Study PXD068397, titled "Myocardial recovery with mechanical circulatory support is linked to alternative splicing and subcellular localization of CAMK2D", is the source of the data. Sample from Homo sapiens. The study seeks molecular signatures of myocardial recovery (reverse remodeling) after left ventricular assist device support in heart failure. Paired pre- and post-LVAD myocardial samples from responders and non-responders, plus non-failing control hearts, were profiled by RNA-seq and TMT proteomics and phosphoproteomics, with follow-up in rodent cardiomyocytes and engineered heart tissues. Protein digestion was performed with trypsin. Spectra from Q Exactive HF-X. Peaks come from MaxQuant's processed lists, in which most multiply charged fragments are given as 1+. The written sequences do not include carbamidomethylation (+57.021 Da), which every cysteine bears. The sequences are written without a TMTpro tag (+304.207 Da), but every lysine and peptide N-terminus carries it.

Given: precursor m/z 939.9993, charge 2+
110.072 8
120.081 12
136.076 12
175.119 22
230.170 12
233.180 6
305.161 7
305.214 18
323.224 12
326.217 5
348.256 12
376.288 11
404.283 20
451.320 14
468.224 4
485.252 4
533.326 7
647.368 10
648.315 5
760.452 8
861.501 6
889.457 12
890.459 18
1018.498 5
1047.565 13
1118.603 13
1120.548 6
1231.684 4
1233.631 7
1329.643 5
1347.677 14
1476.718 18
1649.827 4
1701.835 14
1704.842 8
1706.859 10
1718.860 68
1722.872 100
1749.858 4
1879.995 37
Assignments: 120.081 imm(F); 136.076 imm(Y); 175.119 y1; 305.161 y2-NH3; 305.214 cleaved tag; 376.288 a1; 404.283 b1; 468.224 y3-NH3; 485.252 y3; 533.326 b2; 647.368 b3; 648.315 y4; 760.452 b4; 861.501 b5; 889.457 y7; 1018.498 y8; 1047.565 b7; 1118.603 b8; 1231.684 b9; 1329.643 y11-NH3
Candidate peptides: {"VENLTEGAIYYFR": "99%"}
Modifications: only the fixed ones
Precursor error: -0.4 ppm
Backbone bonds with an ion: 11 of 12
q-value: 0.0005
Protein's organism: Homo sapiens
Observed mass: 1877.984 Da